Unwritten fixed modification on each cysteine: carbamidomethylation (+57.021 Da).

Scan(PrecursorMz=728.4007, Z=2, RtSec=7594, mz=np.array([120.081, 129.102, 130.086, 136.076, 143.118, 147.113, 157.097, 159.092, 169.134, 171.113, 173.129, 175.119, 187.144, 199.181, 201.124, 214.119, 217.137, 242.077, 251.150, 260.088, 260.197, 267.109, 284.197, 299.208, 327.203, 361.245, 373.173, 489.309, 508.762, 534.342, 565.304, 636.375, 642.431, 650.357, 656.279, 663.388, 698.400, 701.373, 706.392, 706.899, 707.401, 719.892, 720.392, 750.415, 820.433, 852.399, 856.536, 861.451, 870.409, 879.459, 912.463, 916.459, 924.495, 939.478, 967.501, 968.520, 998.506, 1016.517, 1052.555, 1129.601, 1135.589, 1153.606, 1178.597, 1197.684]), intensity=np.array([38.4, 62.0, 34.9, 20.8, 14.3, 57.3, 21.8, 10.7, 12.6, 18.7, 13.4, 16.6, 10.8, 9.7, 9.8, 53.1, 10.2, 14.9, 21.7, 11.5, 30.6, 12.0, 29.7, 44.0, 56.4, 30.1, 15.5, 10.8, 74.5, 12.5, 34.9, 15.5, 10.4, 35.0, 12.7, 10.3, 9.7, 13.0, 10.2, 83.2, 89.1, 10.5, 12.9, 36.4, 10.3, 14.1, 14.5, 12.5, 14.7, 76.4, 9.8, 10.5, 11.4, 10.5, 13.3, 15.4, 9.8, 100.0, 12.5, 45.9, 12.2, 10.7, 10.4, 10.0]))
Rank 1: (carb)-IGILHENFQTLK - 99%
PTMs: carbamylation on the N-terminus
Elemental formula: C66H106N18O19
Precursor mass error: -0.9 ppm
Protein match: Cytoplasmic dynein 1 light intermediate chain 1 (DYNC1LI1, Q9Y6G9)
Protein's organism: Homo sapiens
Observed mass: 1454.787 Da
Annotation: {"120.081": "immonium F", "129.102": "a1", "130.086": "y1-NH3", "143.118": "GI-CO internal", "147.113": "y1", "157.097": "b1", "171.113": "GI internal", "214.119": "b2", "251.150": "LH internal", "260.197": "y2", "267.109": "HE internal", "284.197": "GIL internal", "299.208": "a3", "327.203": "b3", "361.245": "y3", "489.309": "y4", "508.762": "y8++", "565.304": "y9++", "636.375": "y5", "650.357": "y11++", "706.392": "b6", "719.892": "precursor-NH3++", "720.392": "precursor-NH3++ isotope", "750.415": "y6", "820.433": "b7", "861.451": "y7-H2O", "879.459": "y7", "967.501": "b8", "998.506": "y8-H2O", "1016.517": "y8", "1129.601": "y9", "1178.597": "b10-H2O"}

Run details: Organism(s): Homo sapiens. Conditions of this sample: run type: fraction series; strain: HEK293; material: cells; dose: 250 µg peptide; fraction: 04. The enzyme used for digestion was trypsin. Spectra were acquired by HCD fragmentation.